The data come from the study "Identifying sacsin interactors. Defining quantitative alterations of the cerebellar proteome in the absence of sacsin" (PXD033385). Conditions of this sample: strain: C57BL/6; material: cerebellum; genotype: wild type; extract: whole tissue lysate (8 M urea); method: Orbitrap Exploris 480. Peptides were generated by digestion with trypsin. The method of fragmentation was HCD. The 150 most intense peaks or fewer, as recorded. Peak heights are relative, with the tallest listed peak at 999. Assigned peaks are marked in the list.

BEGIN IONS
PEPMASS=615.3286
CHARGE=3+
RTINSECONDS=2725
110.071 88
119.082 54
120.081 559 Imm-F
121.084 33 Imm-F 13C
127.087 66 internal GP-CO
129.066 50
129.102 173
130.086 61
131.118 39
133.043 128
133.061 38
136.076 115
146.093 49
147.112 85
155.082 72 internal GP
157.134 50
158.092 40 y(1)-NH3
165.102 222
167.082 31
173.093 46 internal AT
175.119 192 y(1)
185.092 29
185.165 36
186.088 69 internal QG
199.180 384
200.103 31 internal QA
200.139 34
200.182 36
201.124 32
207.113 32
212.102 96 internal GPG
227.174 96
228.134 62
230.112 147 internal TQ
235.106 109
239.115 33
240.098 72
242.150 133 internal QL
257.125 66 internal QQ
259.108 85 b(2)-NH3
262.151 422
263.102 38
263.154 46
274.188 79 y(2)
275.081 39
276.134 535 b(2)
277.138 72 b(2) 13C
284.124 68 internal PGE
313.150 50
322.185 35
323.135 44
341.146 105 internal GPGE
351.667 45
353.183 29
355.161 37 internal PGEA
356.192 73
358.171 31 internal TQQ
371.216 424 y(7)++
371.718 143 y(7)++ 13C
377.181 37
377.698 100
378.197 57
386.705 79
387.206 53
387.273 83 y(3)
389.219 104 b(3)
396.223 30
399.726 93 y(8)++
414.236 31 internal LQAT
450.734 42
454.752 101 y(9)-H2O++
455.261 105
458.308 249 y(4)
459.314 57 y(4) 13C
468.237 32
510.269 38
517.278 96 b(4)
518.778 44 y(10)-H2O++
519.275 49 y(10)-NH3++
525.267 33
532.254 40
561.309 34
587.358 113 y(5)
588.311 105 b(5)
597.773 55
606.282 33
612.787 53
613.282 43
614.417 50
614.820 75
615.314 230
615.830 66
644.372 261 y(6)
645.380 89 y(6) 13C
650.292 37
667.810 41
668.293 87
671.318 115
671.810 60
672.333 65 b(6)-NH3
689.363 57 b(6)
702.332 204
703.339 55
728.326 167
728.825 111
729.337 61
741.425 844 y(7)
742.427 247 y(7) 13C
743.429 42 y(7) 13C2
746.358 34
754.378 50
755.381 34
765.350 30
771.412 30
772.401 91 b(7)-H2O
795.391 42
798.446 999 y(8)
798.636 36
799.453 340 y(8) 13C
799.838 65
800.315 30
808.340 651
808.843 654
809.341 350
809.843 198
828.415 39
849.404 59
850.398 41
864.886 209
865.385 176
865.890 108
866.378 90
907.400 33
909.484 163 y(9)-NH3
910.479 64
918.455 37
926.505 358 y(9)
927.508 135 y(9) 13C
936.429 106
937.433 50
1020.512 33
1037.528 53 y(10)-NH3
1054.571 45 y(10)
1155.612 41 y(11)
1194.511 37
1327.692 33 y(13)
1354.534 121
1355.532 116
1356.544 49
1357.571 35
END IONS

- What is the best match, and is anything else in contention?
  1. FQLQATTQQGPGEAIVR (almost certain, 99%)

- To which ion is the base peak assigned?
  The peak at m/z 798.446 comes from y(8), that is, the last 8 residues (GPGEAIVR), charge 1+.

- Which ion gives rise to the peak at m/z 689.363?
  Peak at m/z 689.363, assigned b(6): the first 6 residues (FQLQAT), charge 1+.

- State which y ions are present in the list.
  y1, y2, y3, y4, y5, y6, y7, y8, y9, y10, y11 and y13.

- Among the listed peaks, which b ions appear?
  b2, b3, b4, b5 and b6.